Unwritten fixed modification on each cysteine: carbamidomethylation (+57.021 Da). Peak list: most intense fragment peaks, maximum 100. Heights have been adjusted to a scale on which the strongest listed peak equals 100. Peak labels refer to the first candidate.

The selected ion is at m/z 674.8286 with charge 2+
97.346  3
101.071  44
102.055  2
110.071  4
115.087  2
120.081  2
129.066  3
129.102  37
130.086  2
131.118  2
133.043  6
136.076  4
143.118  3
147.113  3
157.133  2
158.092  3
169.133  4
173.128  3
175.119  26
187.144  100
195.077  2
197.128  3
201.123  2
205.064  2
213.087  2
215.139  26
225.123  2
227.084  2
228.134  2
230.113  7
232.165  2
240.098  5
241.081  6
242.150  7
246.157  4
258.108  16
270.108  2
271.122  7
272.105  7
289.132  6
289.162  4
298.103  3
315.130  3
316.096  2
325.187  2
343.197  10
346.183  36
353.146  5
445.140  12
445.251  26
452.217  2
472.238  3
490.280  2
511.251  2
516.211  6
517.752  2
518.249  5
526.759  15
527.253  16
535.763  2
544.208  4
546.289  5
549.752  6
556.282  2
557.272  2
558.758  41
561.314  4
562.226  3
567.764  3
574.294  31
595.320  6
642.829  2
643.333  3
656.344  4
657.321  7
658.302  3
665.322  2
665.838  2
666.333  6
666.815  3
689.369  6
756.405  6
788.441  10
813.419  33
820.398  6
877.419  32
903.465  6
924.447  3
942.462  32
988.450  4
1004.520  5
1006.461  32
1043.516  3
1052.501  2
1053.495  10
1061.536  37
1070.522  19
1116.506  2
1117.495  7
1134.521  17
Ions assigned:
immonium Q	101.07
immonium E	102.06
y1-NH3	158.09
y1	175.12
a2	187.14
b2-H2O	197.13
internal GM[+15.9949]	205.06
b2	215.14
internal QE-CO	230.11
internal QE-H2O	240.10
internal LQ	242.15
internal QE	258.11
y2	289.16
internal QEG	315.13
b3-H2O	325.19
b3	343.20
y3	346.18
y4	445.25
b4	472.24
b5-H2O	511.25
y10-CH4SO^2+	535.76
y5-H2O	556.28
y5-NH3	557.27
y10-H2O^2+	558.76
y10^2+	567.76
y5	574.29
p-CH4SO^2+	642.83
y8-CH4SO	813.42
y7	820.40
y8	877.42
y9-CH4SO	942.46
y9-H2O	988.45
y9	1006.46
y10-CH4SO	1070.52
y10-H2O	1116.51
y10-NH3	1117.50
y10	1134.52
Leading candidate: TLQEGM[+15.9949]VEVGNR - high
Formula: C54H93N17O21S
Theoretical neutral mass: 1347.6453 Da
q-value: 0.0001
Precursor neutral mass: 1347.643 Da
Residues the ladder does not order: T1-L2, M6-V7

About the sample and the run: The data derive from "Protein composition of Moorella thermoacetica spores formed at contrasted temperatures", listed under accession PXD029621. Origin (species): Moorella thermoacetica ATCC 39073. Sample conditions: strain: ATCC 39073; material: spores; treatment: sporulation at 55 °C; medium: meat liver agar; extract: total spore protein extract. The protein sample was treated with trypsin for digestion. Spectra were recorded on Exactive Plus using HCD fragmentation.